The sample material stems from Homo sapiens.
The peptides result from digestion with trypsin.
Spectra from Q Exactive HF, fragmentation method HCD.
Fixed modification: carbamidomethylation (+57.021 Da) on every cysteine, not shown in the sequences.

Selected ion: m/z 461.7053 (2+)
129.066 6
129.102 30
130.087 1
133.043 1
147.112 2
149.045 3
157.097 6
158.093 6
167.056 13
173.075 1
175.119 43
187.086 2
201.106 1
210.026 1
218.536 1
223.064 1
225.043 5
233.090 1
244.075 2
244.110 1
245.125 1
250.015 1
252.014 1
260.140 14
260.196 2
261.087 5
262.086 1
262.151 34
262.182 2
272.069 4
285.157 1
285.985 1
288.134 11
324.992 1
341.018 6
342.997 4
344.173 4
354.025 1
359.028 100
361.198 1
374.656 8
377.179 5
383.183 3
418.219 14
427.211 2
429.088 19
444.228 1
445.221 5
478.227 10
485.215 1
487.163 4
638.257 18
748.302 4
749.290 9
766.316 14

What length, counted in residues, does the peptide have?
Residues: 8.

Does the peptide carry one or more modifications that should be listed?
No.

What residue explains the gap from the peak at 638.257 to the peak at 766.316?
The gap equals 128.059 and corresponds to glutamine (Q), which has a residue mass of 128.059.

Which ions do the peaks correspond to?
  175.119 y1
  262.151 y2
  377.179 y3
  478.227 y4
  638.257 y5
  766.316 y6
  157.097 b2
  285.157 b3
  158.093 y1-NH3
  245.125 y2-NH3
  749.290 y6-NH3
  374.656 y6-H2O++
  129.102 a2
  244.075 internal CT-H2O
  262.086 internal CT
  133.043 imm C(cam)

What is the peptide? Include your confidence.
{"GVQCTDSR": 0.99}